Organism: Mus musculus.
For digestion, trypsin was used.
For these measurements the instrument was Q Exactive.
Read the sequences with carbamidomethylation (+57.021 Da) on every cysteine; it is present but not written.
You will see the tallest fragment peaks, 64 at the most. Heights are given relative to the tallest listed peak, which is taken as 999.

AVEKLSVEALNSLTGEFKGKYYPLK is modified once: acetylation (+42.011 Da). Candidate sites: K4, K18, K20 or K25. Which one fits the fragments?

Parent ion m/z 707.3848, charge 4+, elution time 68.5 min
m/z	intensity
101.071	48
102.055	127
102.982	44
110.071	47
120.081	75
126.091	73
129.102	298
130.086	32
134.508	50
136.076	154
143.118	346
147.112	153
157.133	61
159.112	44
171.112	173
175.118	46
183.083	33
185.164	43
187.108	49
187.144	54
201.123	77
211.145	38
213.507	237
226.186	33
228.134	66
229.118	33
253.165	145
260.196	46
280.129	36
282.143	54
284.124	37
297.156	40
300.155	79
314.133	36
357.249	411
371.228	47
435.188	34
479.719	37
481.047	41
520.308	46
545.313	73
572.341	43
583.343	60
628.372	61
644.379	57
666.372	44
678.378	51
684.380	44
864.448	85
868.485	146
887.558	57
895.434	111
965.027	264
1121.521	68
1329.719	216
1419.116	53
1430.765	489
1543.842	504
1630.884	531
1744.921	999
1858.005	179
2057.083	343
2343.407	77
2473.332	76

The assignment to K4 agrees with y13 at 1543.842, y14 at 1630.884 and y15 at 1744.921, while the assignment to K18 does not. A modification at K4 accounts for y13 at 1543.842, y14 at 1630.884 and y15 at 1744.921, whereas one at K20 does not. Putting the modification on K4 matches y13 at 1543.842, y14 at 1630.884 and y15 at 1744.921; putting it on K25 does not. K4 carries the modification: AVEK(+42.01)LSVEALNSLTGEFKGKYYPLK.

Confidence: 0.99
Fragment ions: 102.055 (immonium E); 120.081 (immonium F); 126.091 (immonium K(ac)-NH3); 129.102 (y1-H2O); 130.086 (y1-NH3); 136.076 (immonium Y); 143.118 (a2); 147.112 (y1); 159.112 (SV-CO internal); 171.112 (b2); 187.108 (SV internal); 201.123 (LS internal); 211.145 (PL internal); 228.134 (LN internal); 229.118 (VE internal); 260.196 (y2); 282.143 (b3-H2O); 300.155 (b3); 357.249 (y3); 371.228 (K(+42.01)LS internal); 435.188 (TGEF internal); 520.308 (y4); 583.343 (b5); 864.448 (y15-NH3^2); 868.485 (y7); 965.027 (y17^2); 1329.719 (y11); 1430.765 (y12); 1543.842 (y13); 1630.884 (y14); 1744.921 (y15); 1858.005 (y16)